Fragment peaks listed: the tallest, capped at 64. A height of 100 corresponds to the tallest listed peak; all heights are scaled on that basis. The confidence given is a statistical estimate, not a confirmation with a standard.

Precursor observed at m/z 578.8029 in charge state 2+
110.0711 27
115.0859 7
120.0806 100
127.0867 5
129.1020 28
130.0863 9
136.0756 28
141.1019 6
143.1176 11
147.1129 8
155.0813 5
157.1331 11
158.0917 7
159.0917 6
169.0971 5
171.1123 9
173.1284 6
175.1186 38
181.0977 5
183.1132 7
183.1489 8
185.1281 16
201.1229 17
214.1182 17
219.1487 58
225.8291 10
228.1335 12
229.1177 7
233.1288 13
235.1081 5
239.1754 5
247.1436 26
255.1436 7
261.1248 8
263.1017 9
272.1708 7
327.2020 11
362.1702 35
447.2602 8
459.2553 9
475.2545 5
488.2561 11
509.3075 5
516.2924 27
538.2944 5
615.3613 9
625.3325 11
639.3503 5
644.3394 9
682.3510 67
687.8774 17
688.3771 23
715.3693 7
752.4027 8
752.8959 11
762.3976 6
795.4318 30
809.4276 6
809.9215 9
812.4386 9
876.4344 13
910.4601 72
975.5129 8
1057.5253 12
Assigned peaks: 120.0806 is Imm-F, 136.0756 is Imm-Y, 143.1176 is IG-28 internal, 158.0917 is y1-17, 171.1123 is IG internal, 173.1284 is TV-28 internal, 175.1186 is y1, 183.1132 is TV-18 internal, 201.1229 is TV internal, 219.1487 is a2, 229.1177 is DI internal, 235.1081 is FD-28 internal, 247.1436 is b2, 263.1017 is FD internal, 362.1702 is b3, 447.2602 is a4, 475.2545 is b4, 538.2944 is y4, 625.3325 is y5, 682.3510 is y6, 795.4318 is y7, 910.4601 is y8, 1057.5253 is y9
ID: VFDIGSYTVR (99%)
Chemical formula: C53H81N13O16 | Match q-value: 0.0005 | Source protein: Actin-like protein 6A (ACTL6A, O96019) | Order taken from the database: Y7-V9

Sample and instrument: The biological source of the sample is Homo sapiens. PBAF (expressed in Expi293F cells) mixed 1:1 with acetylated nucleosome plus ADP-BeF3, cross-linked with DSS, acetone precipitated, reduced, alkylated, trypsin digested, C18 desalted; EASY-nLC, Q Exactive DDA, pLink2 analysis. Experimental condition: strain: Expi293F; material: purified recombinant PBAF complex bound to acetylated nucleosome; treatment: DSS cross-linking with ADP-BeF3. Proteins were subjected to digestion with trypsin. Tandem mass spectra were obtained on Q Exactive by means of HCD fragmentation.